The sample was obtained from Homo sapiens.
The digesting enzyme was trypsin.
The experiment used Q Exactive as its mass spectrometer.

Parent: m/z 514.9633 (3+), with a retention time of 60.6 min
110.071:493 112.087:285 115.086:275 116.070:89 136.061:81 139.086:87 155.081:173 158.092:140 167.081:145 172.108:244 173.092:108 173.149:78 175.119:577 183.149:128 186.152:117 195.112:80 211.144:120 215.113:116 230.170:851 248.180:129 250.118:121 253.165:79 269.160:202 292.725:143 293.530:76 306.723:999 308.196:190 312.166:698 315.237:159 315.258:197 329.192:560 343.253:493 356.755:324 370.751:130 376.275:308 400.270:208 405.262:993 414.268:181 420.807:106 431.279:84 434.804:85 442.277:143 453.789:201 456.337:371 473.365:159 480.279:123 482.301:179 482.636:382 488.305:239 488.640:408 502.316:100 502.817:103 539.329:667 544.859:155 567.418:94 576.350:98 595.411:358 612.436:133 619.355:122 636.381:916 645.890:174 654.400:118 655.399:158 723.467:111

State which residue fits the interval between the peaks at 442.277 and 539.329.
Between the peaks lies a gap of 97.052, matching proline (P), for which the residue mass is 97.053.

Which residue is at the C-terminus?
The residue is arginine (R).

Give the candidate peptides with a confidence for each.
[TMT6plex]-LLRQS[Phospho]PPLPGR
How sure: high, 99%
Close rivals: -

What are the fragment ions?
y1 at 175.119 | y3 at 329.192 | y4 at 442.277 | y5 at 539.329 | y6 at 636.381 | b1 at 343.253 | b2 at 456.337 | b3 at 612.436 | b3++ at 306.723 | b4++ at 370.751 | y1-NH3 at 158.092 | y2-NH3 at 215.113 | y3-NH3 at 312.166 | y6-NH3 at 619.355 | b3-NH3 at 595.411 | b4-NH3 at 723.467 | b5-H3PO4++ at 405.262 | b6-H3PO4++ at 453.789 | b7-H3PO4++ at 502.316 | a1 at 315.258 | p-H3PO4+++ at 482.301 | internal PG at 155.081 | internal PL-CO at 183.149 | internal PP at 195.112 | internal PL at 211.144 | internal PPL at 308.196 | immonium R-NH3 at 112.087 | whole tag at 230.170 | b7-H3PO4++ isotope at 502.817